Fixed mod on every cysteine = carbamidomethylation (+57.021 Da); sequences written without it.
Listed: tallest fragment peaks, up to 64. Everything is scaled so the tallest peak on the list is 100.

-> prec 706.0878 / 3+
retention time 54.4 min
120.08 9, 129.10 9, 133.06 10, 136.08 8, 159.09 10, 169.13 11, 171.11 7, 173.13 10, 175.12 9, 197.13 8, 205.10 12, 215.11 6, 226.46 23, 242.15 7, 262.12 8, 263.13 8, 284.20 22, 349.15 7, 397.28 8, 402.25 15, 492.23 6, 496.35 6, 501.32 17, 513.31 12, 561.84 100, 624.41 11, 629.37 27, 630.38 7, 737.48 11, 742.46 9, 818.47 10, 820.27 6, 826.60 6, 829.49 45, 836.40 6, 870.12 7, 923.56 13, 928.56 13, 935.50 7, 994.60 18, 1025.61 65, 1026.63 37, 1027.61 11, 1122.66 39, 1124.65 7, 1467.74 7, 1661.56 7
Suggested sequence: LGLLVGALADAPPVSLQVQVR, 99%
Mods: none
Calculated monoisotopic mass: 2115.2416 Da
Explained intensity: 66%
Bond coverage: 16 of 20
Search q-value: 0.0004
Assignments: 169.13 int. PV-CO, 171.11 b2, 175.12 y1, 197.13 int. PV, 242.15 int. LQ, 284.20 b3, 397.28 b4, 402.25 y3, 496.35 b5, 501.32 y4, 513.31 y9²⁺, 561.84 y10²⁺, 624.41 b7, 629.37 y5, 737.48 b8, 742.46 y6, 829.49 y7, 923.56 b10, 928.56 y8, 994.60 b11, 1025.61 y9, 1122.66 y10

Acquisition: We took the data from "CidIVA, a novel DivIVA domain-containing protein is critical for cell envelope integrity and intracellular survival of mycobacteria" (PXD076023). The study examines the function of DivIVA-domain proteins of Mycobacterium smegmatis, here the interaction partners of Msm5083 in lipid biogenesis. Anti-FLAG immunoprecipitates from a strain expressing 3XFLAG-tagged Msm5083 and from a control strain carrying the empty 3XFLAG vector, both grown 12 h, were compared in four biological replicates each. The sample: organism: Mycobacterium smegmatis; material: cell lysate immunoprecipitate; treatment: anti-FLAG pull-down; time: 12 h growth. Enzyme used for proteolysis: trypsin. Fragmentation was carried out by HCD, with orbitrap as the instrument.